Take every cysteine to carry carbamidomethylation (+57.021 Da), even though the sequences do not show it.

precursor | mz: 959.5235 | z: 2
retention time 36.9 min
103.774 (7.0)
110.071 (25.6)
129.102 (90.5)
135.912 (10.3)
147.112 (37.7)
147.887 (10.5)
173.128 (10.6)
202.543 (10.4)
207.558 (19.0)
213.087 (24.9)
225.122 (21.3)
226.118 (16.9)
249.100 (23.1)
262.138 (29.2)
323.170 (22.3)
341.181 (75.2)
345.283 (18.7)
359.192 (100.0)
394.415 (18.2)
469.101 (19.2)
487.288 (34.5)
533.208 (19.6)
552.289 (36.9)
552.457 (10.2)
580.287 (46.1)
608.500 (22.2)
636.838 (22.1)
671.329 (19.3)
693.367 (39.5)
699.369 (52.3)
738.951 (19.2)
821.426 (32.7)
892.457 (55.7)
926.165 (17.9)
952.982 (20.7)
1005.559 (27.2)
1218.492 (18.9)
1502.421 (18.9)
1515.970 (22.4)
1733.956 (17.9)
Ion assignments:
147.112: y1
262.138: y2
359.192: y3
487.288: y4
699.369: y6
580.287: b5
693.367: b6
821.426: b7
892.457: b8
1005.559: b9
129.102: y1-H2O
341.181: y3-H2O
173.128: a2
552.289: a5
213.087: internal PD
110.071: imm. H
Suggested sequence: SLNQHLQALLTPDKPDK (99%)
Modifications: none
Theoretical neutral mass: 1917.0320 Da
Explained intensity: 63%
Bonds covered: 10 of 16
Neutral mass: 1917.032 Da
Residues the ladder does not order: S1-H5, L10-T11, P12-D13

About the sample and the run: Experimental condition: run type: standard. Fragmentation | HCD. The sample consists of synthetic peptides.